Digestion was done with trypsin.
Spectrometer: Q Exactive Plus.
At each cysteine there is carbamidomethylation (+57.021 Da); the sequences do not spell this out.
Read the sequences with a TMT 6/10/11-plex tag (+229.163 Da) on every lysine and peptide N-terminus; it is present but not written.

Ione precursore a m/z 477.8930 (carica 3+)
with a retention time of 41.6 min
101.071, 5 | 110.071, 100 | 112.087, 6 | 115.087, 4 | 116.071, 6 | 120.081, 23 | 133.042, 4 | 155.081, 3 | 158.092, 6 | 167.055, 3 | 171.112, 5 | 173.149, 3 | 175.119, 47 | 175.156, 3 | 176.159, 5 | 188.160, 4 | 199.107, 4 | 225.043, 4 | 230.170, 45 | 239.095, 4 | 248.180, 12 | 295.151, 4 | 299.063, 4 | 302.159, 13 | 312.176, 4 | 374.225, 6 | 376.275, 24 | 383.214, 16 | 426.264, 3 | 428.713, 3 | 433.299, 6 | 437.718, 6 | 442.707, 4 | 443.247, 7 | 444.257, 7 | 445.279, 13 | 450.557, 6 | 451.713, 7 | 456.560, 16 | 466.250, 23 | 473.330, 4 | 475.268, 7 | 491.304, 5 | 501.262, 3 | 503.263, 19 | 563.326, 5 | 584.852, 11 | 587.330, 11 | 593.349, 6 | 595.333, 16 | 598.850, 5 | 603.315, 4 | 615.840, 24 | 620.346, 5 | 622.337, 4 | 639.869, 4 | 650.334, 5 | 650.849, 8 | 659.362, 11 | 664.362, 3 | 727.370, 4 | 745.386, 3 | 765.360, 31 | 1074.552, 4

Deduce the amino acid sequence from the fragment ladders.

The precursor ion (m/z 477.8930, charge 3+) has a neutral mass of 1430.657 Da.

y ions in order from the C-terminus, measured from water plus a proton (19.018):
y1 175.119: +156.101 = R
y2 312.176: +137.057 = H
y3 383.214: +71.038 = A
Last y ion to MH+: 1048.45 = a stretch that the mass alone does not identify

b series from the N-terminal end, starting value H+ (1.007):
b2 374.225: +373.218 = a mass that would fit G + S, after taking off the terminal +229.16
b3 503.263: +129.038 = E
b4 650.334: +147.071 = F
b5 765.360: +115.026 = D

From b 765.360, y 383.214 and the neutral mass: 284.10 = a mass that would fit H + M(+15.99)

Reading, N- to C-terminus: [373.218]EFD[284.10]AHR (unresolved stretches are given as masses).

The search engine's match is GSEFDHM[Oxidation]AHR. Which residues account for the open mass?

[TMT6plex]-GS weighs 373.216, for the gap of 373.218.
HM[Oxidation] weighs 284.094, for the gap of 284.10.
Calculated mass 1430.656 Da; observed 1430.657 Da.

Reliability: 98%
Peak identities:
m/z 175.119: y1
m/z 312.176: y2
m/z 383.214: y3
m/z 374.225: b2
m/z 503.263: b3
m/z 650.334: b4
m/z 765.360: b5
m/z 451.713: b6^2+
m/z 158.092: y1-NH3
m/z 295.151: y2-NH3
m/z 466.250: y4-CH4SO
m/z 442.707: b6-H2O^2+
m/z 475.268: a3
m/z 622.337: a4
m/z 456.560: p-CH4SO^3+
m/z 110.071: H immonium
m/z 112.087: R-NH3 immonium
m/z 120.081: F immonium
m/z 230.170: intact tag